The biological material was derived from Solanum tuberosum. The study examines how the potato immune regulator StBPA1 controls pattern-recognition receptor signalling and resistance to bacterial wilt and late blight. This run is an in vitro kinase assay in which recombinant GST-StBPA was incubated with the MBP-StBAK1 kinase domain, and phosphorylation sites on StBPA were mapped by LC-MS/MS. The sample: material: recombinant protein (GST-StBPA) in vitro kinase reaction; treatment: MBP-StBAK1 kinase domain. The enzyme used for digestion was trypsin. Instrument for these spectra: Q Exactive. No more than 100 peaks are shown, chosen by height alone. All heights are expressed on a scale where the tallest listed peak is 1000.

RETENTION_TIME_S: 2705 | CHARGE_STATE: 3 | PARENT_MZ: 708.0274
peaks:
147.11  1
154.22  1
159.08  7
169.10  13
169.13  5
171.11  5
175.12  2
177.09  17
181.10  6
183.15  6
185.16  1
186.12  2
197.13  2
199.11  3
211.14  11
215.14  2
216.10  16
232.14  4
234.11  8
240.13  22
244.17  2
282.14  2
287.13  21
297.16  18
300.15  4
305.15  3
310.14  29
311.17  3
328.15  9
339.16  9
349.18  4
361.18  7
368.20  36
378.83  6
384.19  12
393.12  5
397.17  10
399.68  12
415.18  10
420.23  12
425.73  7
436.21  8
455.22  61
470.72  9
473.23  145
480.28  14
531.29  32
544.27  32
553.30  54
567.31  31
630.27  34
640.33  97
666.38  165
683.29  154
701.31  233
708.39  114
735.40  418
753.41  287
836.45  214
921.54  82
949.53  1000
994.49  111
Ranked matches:
  LPPTASVSPVPTESTNAPAAGSA 0.90
Mass error: +0.7 ppm; Explained intensity: 70%; Backbone bonds with an ion: 11 of 22; From protein: Nucleic acid binding protein (LOC102601596, M1CKN2); Protein's organism: Solanum tuberosum; Neutral mass: 2121.060 Da; Stretches of unproven order: L1-P2, P3-A5, P9-V10, P11-N16, P18-A19, S22-A23
Interpreted peaks:
- y2-18, 159.08
- internal AP, 169.10
- internal PV-28, 169.13
- internal PT-28, 171.11
- y2, 177.09
- internal PT-18, 181.10
- a2, 183.15
- internal PV, 197.13
- internal PT, 199.11
- b2, 211.14
- y3-18, 216.10
- y3, 234.11
- internal APA, 240.13
- y4-18, 287.13
- internal PAAG, 297.16
- y4, 305.15
- internal PTE-18, 310.14
- internal APAA, 311.17
- internal PTE, 328.15
- internal TNAP, 384.19
- internal PTES, 415.18
- y6-18, 455.22
- y6, 473.23
- b5, 480.28
- y7, 544.27
- internal PPTASV, 553.30
- b6, 567.31
- internal PTESTN, 630.27
- b7, 666.38
- b8-18, 735.40
- b8, 753.41
- a10, 921.54
- b10, 949.53